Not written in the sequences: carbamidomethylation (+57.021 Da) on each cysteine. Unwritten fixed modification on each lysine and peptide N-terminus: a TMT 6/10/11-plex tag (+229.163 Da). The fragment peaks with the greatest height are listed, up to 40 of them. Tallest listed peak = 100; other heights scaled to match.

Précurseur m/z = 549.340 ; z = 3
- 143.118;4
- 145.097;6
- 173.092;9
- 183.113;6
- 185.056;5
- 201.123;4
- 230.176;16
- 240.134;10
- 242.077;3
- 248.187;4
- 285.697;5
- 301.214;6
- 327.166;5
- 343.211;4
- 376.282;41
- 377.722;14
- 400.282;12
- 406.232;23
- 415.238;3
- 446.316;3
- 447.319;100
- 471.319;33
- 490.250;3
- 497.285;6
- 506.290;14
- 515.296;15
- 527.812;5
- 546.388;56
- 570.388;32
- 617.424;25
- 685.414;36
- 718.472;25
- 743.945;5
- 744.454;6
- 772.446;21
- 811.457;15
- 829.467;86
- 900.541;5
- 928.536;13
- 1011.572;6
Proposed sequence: AVAVDSGVTAVAK (prob. 99%)
PTMs: only the fixed ones
Chemical formula: C67[13C]8H130N16[15N]2O22
Matched intensity: 77%
Backbone bonds with an ion: 12 of 12
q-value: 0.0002
What each peak is: 145.097 is internal TA-CO, 173.092 is internal TA, 301.214 is b1, 376.282 is y1, 400.282 is b2, 447.319 is y2, 471.319 is b3, 546.388 is y3, 570.388 is b4, 617.424 is y4, 685.414 is b5, 718.472 is y5, 744.454 is a6, 772.446 is b6, 811.457 is b7-H2O, 829.467 is b7, 900.541 is a8, 928.536 is b8, 1011.572 is b9-H2O

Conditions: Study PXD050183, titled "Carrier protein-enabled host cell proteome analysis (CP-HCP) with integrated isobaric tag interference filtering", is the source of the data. The sample originates from Escherichia coli. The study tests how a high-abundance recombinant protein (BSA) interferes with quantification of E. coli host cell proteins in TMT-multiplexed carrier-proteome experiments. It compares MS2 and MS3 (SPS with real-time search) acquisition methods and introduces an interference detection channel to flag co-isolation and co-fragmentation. The protein sample was treated with trypsin for digestion. Fragmentation was carried out by HCD, with Orbitrap Fusion as the instrument.